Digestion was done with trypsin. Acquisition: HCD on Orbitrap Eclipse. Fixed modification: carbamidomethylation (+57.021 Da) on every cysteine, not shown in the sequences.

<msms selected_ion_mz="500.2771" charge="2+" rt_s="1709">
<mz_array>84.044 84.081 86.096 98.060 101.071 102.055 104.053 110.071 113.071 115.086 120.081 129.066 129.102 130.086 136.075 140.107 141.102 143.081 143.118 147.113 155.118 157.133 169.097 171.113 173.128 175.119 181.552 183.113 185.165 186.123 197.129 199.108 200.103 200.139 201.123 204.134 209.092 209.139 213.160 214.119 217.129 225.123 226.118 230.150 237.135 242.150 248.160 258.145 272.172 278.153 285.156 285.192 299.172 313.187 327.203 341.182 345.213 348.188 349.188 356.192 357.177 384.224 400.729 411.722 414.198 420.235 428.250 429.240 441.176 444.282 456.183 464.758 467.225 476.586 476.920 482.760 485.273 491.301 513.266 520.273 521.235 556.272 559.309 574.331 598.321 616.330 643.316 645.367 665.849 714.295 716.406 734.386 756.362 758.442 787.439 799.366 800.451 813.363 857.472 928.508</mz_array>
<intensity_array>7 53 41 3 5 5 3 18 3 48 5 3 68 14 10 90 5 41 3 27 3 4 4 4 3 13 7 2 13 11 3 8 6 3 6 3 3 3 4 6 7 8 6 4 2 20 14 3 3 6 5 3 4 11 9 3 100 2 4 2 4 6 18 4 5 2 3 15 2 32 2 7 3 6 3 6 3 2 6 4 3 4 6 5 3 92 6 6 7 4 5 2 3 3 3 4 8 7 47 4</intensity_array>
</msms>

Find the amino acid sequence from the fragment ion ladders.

Neutral mass 998.540 Da (precursor m/z 500.2771, 2+).

y series (read from the C-terminus; start 19.018, water plus a proton):
y1 147.113: +128.095 = K
y2 248.160: +101.047 = T
y3 345.213: +97.053 = P
y4 444.282: +99.069 = V
y5 559.309: +115.027 = D
y6 616.330: +57.021 = G
y? 800.451: +184.121 = perhaps A + L/I (order unknown)
y? 857.472: +57.021 = G
y? 928.508: +71.036 = A
From: last y ion; to: whole peptide (MH+); difference: 71.04 = A

b ions, from the N-terminus, starting at a proton (1.007):
b2 143.081: +142.074 = possibly A + A
b3 200.103: +57.022 = G
b? 384.224: +184.121 = perhaps A + L/I (order unknown)
b? 556.272: +172.048 = perhaps D + G (order unknown)

Reading, N- to C-terminus: AAG[184.121]GDVPTK (unresolved stretches are given as masses).

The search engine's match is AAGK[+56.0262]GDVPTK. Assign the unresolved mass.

184.121: K[+56.0262], 184.121 by calculation
The whole peptide comes to 998.540 Da, against 998.540 measured.

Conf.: 90%
Peak identities:
345.21 y3+
616.33 y6+
129.10 y1-H2O+
84.08 immonium K-NH3
115.09 a2+
857.47 y8+
143.08 b2+
444.28 y4+
147.11 y1+
242.15 internal GK[+56.0262]
400.73 y7++
429.24 y8++
130.09 y1-NH3+
248.16 y2+
313.19 internal AGK[+56.0262]
327.20 y3-H2O+
800.45 y7+
199.11 internal PT
464.76 y9++
384.22 b4+
559.31 y5+
200.10 b3+
414.20 internal GK[+56.0262]GD
101.07 internal AG-CO
171.11 internal PT-CO
928.51 y9+
357.18 internal K[+56.0262]GD
299.17 internal GK[+56.0262]G
556.27 b6+
230.15 y2-H2O+
129.07 internal AG
197.13 internal VP
598.32 y6-H2O+
420.24 y8-H2O++
734.39 b8-H2O+